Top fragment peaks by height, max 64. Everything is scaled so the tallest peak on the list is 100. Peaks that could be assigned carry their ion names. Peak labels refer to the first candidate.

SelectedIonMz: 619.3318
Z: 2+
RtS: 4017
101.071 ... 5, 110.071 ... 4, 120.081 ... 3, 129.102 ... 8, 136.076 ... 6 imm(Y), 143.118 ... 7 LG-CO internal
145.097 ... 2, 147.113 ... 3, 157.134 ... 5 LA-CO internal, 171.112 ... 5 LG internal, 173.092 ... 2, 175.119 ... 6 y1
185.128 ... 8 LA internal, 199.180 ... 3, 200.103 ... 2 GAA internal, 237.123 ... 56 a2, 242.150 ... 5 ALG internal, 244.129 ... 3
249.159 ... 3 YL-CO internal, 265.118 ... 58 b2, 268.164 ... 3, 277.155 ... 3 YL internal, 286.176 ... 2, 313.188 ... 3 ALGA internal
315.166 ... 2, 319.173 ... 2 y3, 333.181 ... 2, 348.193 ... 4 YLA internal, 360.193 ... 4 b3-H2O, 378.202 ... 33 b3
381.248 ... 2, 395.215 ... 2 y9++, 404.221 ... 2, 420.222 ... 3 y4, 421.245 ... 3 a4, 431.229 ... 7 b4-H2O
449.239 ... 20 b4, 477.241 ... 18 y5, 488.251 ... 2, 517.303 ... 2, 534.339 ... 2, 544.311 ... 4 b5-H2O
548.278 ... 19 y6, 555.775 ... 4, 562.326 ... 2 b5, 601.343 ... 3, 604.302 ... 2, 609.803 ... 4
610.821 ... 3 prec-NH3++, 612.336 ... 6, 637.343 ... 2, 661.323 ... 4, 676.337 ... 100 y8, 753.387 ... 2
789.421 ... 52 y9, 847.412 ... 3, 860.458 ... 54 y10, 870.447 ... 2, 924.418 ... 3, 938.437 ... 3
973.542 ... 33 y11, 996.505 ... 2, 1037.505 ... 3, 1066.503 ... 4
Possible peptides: {"TYLALGAAGTSGR": 0.99}
Elemental formula: C53H88N16O18
Precursor error: +2.3 ppm
Explained intensity: 84%
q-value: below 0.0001
Measured neutral mass: 1236.649 Da

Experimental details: Proteins were cut into peptides with trypsin. How were the spectra acquired? On Orbitrap Exploris 480, using HCD.